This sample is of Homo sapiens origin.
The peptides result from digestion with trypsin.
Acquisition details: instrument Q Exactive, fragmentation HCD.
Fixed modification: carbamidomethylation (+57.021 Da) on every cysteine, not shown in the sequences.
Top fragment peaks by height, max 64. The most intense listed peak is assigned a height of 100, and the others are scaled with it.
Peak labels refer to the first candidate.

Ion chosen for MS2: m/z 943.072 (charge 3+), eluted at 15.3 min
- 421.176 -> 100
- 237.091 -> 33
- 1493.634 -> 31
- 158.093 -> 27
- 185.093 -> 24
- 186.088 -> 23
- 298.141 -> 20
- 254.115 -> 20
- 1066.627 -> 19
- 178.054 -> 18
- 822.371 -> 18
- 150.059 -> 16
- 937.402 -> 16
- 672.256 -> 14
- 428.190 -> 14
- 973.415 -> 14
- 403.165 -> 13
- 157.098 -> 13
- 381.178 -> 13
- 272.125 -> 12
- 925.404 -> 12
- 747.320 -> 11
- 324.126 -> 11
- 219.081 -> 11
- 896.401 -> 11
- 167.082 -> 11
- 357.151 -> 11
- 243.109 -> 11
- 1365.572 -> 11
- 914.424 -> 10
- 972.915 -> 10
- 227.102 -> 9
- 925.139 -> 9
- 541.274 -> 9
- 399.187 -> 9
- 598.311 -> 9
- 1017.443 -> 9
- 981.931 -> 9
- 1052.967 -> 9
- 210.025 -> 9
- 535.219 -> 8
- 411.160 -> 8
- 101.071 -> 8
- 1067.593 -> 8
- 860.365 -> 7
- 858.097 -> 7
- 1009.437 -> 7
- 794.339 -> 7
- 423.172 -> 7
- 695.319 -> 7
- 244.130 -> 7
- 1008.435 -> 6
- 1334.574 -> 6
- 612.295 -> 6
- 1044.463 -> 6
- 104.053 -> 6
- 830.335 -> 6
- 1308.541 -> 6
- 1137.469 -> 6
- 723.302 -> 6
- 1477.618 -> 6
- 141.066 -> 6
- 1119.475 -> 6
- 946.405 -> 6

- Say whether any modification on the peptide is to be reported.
  No, none.

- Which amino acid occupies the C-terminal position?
  Residue: methionine (M).

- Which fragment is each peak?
  y1 +M (150.06); y2 +S (237.09); y3 +S (324.13); y4 +P (421.18); y5 +N (535.22); y7 +TS (723.30); y8 +A (794.34); b2 +NA (186.09); b3 +G (243.11); b4 +N (357.15); b5 +A (428.19); b7 +ED (672.26); b13 (1365.57); b14 +Q (1493.63); b14^2+ (747.32); b16^2+ +PE (860.37); b18^2+ +AT (946.41); b19^2+ +A (981.93); b20^2+ +A (1017.44); b21^2+ +A (1052.97); y2-H2O (219.08); y4-H2O (403.17); b5-NH3 (411.16); b19-H2O^2+ (972.92); b19-NH3^2+ (973.42); b20-H2O^2+ (1008.44); b21-NH3^2+ (1044.46); a2 (158.09); prec-NH3^3+ (937.40); PS-CO internal (157.10); PS-H2O internal (167.08); PS internal (185.09); PE internal (227.10); ATA internal (244.13); PSS-H2O internal (254.12); PSS internal (272.13); PEA internal (298.14); PEAT internal (399.19); imm. Q (101.07); imm. M (104.05)

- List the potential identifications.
  NAGNAEDPHTETQQPEATAAATSNPSSM 99%

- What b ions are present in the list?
  b2, b3, b4, b5, b7, b13, b14, b16, b18, b19, b20 and b21.

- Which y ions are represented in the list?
  y1, y2, y3, y4, y5, y7 and y8.